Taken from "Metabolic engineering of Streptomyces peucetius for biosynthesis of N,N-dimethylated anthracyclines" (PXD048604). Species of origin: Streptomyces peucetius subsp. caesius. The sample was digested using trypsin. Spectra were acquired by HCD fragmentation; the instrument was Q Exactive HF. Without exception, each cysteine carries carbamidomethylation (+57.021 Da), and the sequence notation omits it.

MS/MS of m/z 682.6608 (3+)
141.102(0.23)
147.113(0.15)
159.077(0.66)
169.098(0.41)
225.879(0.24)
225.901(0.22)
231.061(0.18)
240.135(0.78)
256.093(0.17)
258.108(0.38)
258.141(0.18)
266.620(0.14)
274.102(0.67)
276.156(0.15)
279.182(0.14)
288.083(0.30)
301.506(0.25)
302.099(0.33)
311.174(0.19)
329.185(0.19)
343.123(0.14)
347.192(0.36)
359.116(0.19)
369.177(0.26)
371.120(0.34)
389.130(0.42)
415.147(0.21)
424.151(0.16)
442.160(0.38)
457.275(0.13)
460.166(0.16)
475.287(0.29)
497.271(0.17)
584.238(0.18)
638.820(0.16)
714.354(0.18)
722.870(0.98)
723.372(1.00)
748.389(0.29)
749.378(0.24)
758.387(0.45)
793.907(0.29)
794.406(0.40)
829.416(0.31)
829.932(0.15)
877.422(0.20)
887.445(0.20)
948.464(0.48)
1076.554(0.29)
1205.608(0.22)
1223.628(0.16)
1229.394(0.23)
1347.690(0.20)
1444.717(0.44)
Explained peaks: 147.113 y1 +K, 276.156 y2 +E, 347.192 y3 +A, 475.287 y4 +K, 748.389 y7 +SAD, 877.422 y8 +E, 948.464 y9 +A, 1076.554 y10 +K, 1205.608 y11 +E, 638.820 y12^2+ +A, 1347.690 y13 +A, 1444.717 y14 +P, 722.870 y14^2+, 758.387 y15^2+ +A, 793.907 y16^2+ +A, 829.416 y17^2+ +A, 159.077 b2 +TG, 274.102 b3 +D, 389.130 b4 +D, 460.166 b5 +A, 258.141 y2-H2O, 329.185 y3-H2O, 457.275 y4-H2O, 714.354 y14-NH3^2+, 749.378 y15-H2O^2+, 256.093 b3-H2O, 371.120 b4-H2O, 442.160 b5-H2O, 584.238 b7-H2O, 141.102 AP-CO internal, 169.098 AP internal, 231.061 DD internal, 240.135 AAP internal, 258.108 DAA internal, 288.083 GDD internal, 302.099 DDA internal, 311.174 AAAP internal, 369.177 PAAE internal, 497.271 PAAEK internal, 723.372 y14^2+ iso1, 794.406 y16^2+ iso1
Peptide: TGDDAAAPAAEKAESADKAEK
Match confidence: 0.99
Not ruled out: none
Molecular formula: C83H136N24O36; Calculated monoisotopic mass: 2044.9549 Da; Explained intensity: 85%; Bonds covered: 17 of 20; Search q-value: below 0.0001; Precursor neutral mass: 2044.961 Da